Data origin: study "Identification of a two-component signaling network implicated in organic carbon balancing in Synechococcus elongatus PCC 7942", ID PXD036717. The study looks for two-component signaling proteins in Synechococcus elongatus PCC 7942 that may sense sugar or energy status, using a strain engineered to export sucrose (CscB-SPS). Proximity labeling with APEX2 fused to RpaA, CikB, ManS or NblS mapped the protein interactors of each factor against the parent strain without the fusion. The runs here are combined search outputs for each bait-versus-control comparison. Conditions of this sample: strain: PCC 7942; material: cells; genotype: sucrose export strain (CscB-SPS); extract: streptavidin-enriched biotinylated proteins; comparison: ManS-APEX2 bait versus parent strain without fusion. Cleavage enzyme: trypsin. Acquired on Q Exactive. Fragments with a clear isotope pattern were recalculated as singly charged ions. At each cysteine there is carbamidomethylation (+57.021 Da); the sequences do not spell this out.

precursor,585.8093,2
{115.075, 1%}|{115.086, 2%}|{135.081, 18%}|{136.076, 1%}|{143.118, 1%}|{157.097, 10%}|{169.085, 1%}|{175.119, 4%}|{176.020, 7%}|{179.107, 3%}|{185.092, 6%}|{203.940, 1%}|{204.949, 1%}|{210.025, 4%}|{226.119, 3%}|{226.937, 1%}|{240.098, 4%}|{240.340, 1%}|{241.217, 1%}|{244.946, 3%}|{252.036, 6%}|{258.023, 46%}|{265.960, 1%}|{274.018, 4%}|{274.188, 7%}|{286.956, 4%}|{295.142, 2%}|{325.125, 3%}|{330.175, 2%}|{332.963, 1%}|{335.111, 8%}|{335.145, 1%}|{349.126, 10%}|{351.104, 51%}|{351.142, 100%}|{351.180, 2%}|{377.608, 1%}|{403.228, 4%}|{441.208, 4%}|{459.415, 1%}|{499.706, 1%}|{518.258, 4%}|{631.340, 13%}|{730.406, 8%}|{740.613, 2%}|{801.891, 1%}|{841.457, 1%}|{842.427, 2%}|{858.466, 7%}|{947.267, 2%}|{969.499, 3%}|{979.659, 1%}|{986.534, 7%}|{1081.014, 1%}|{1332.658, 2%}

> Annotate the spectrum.
175.119 → y1 +R
274.188 → y2 +V
403.228 → y3 +E
518.258 → y4 +D
631.340 → y5 +L
730.406 → y6 +V
858.466 → y7 +Q
986.534 → y8 +Q
185.092 → b2 +SP
441.208 → b4 +QQ
969.499 → y8-NH3
295.142 → b3-H2O
157.097 → a2

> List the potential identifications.
SPQQVLDEVR, probability 0.99

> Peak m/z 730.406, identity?
The peak at m/z 730.406 is the ion y6, which here means the last 6 residues (VLDEVR), charge 1+.

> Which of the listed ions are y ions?
y1, y2, y3, y4, y5, y6, y7 and y8.